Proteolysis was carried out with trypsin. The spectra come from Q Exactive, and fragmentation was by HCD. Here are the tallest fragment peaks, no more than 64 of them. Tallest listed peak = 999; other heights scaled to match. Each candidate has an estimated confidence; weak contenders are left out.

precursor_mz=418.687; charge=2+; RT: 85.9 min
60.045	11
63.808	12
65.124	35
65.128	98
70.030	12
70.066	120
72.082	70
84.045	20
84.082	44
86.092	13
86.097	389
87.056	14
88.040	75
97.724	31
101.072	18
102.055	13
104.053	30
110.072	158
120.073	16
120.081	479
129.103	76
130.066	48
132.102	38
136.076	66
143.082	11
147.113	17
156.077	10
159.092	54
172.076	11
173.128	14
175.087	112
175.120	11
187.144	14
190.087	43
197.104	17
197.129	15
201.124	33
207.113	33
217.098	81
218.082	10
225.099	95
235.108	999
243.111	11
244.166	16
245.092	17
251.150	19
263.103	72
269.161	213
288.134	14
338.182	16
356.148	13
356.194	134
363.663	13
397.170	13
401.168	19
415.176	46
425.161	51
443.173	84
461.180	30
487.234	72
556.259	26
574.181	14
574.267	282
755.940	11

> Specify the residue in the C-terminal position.
Leucine or isoleucine, written L/I.

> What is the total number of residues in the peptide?
A total of 7 residues.

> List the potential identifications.
DFSMSHL (confidence 98%)

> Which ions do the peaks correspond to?
132.102: y1
269.161: y2
356.194: y3
487.234: y4
574.267: y5
263.103: b2
251.150: y2-H2O
338.182: y3-H2O
556.259: y5-H2O
245.092: b2-H2O
88.040: a1
235.108: a2
197.104: internal SH-CO
225.099: internal SH
443.173: internal SMSH
60.045: immonium S
86.097: immonium L/I
104.053: immonium M
110.072: immonium H
120.081: immonium F

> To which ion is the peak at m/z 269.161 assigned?
For m/z 269.161, the assignment is y2: the last 2 residues (HL), charge 1+.

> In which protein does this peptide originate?
Peptidase S1 domain-containing protein (NEMVEDRAFT_v1g2158, A7SZF8), residues 91 to 97.

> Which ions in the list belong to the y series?
y1, y2, y3, y4 and y5.

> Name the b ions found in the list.
b2.